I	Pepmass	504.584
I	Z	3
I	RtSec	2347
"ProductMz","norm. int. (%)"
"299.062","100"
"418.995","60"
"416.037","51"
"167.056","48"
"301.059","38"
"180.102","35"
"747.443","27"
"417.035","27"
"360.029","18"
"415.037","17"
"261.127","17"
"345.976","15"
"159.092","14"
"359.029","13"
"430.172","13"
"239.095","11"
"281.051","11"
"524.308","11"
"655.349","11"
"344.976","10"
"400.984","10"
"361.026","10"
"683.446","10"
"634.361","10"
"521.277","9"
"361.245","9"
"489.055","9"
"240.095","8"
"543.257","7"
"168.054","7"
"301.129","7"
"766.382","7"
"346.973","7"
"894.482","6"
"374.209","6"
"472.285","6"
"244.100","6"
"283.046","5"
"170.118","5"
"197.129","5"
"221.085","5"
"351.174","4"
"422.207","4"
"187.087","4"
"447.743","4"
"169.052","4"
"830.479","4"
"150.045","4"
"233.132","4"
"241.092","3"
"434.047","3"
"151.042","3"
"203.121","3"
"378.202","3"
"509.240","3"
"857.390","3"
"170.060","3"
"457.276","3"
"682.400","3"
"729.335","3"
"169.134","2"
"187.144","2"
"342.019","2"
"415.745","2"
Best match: YHEIWQMYK(hib)K (confidence 0.35); else YHEIWQMYKK(hib) (confidence 0.05)
These differ only in where the modification sits.
Neutral mass: 1510.730 Da
Peak labels (best match): {"immonium W": 159.09, "b2": 301.13, "y2": 361.25, "b3": 430.17, "y3": 524.31, "b4": 543.26, "y4": 655.35, "b5": 729.34, "y5-17": 766.38, "b6": 857.39}

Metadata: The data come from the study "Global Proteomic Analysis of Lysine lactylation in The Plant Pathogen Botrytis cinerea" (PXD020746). The sample: organism: Botrytis cinerea; strain: B05.10; material: mycelium; genotype: wild type; medium: YEPD; extract: anti-lactyllysine enriched tryptic peptides. Protease: trypsin. Instrument: Q Exactive HF (fragmentation by HCD).